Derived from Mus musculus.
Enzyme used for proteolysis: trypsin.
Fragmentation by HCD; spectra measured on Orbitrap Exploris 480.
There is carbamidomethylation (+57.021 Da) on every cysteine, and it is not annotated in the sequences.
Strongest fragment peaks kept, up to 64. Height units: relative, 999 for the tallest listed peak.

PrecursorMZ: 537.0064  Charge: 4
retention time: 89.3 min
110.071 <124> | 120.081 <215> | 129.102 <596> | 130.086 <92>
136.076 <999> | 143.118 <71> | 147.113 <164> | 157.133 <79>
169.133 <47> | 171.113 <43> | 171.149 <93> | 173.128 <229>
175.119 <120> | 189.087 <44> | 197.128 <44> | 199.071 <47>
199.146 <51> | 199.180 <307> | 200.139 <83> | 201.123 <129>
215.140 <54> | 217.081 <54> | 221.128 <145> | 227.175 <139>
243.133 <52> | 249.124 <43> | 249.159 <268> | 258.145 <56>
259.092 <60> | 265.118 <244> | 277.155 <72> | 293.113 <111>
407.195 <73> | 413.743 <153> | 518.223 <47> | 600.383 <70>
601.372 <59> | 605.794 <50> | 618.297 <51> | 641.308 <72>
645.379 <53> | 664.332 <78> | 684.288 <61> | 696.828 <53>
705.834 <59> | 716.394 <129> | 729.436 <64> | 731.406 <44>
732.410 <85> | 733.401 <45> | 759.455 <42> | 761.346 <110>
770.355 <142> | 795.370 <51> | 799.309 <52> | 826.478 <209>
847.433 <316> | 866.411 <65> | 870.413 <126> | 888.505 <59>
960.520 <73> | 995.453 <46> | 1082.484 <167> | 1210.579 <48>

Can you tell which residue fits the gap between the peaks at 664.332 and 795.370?
Between the peaks lies a gap of 131.038, matching methionine (M), for which the residue mass is 131.040.

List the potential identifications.
IYESIEEAKSEAMKEMEK - 0.99

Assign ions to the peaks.
y1-18 (129.102); y1-17 (130.086); Y immonium (136.076); y1 (147.113); a2 (249.159); y2-18 (258.145); b2 (277.155); y3 (407.195); y4-18 (518.223); y10(2+) (605.794); y11(2+) (641.308); y5 (664.332); y12-18(2+) (696.828); y12(2+) (705.834); y13-18(2+) (761.346); y13(2+) (770.355); y6 (795.370); y7 (866.411); y15(2+) (870.413); y8 (995.453); y9 (1082.484); y10 (1210.579)